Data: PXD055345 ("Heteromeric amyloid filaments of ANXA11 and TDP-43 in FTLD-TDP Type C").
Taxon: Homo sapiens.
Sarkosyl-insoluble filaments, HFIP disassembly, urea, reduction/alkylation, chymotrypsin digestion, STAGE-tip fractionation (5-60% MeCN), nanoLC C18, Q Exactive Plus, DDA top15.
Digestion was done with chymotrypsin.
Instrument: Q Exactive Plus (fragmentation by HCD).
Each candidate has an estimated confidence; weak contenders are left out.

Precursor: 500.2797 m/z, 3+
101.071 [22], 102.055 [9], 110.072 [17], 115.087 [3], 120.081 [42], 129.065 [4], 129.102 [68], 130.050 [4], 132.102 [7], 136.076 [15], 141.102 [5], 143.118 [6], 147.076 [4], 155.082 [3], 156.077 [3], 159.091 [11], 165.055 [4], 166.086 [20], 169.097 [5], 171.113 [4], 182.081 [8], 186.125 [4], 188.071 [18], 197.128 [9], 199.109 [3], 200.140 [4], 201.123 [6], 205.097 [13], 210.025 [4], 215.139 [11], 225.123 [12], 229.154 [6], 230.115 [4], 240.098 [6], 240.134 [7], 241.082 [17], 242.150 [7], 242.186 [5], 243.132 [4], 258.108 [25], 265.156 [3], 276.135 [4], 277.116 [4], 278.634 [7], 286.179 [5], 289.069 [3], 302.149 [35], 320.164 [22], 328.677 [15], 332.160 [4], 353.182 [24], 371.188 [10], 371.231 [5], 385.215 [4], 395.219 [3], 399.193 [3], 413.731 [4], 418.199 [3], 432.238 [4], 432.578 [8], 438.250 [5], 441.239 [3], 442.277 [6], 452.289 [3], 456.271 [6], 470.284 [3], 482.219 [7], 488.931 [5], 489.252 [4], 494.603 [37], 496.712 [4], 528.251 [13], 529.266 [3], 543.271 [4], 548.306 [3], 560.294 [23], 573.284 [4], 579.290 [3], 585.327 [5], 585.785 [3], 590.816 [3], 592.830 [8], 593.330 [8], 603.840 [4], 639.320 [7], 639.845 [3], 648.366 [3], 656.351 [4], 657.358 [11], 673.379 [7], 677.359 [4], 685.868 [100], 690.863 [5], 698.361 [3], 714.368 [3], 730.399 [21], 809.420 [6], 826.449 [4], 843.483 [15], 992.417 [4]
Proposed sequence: KGQRADLGLQRAW (near certain)
PTMs: none
Precursor mass error: +0.6 ppm
Matched intensity: 38%
Bonds covered: 11 of 12
Measured neutral mass: 1497.817 Da
Labelled peaks: 101.071 (imm. Q); 159.091 (imm. W); 169.097 (b2-NH3); 186.125 (b2); 205.097 (y1); 276.135 (y2); 320.164 (b6-NH3++); 328.677 (b6++); 385.215 (b7++); 413.731 (b8++); 432.238 (y3); 470.284 (b4); 494.603 (precursor-NH3+++); 543.271 (y4-NH3); 560.294 (y4); 593.330 (y10++); 603.840 (b11-NH3++); 639.320 (b6-NH3); 656.351 (b6); 657.358 (y11++); 673.379 (y5); 677.359 (y12-NH3++); 685.868 (y12++); 730.399 (y6); 809.420 (b8-NH3); 826.449 (b8); 843.483 (y7)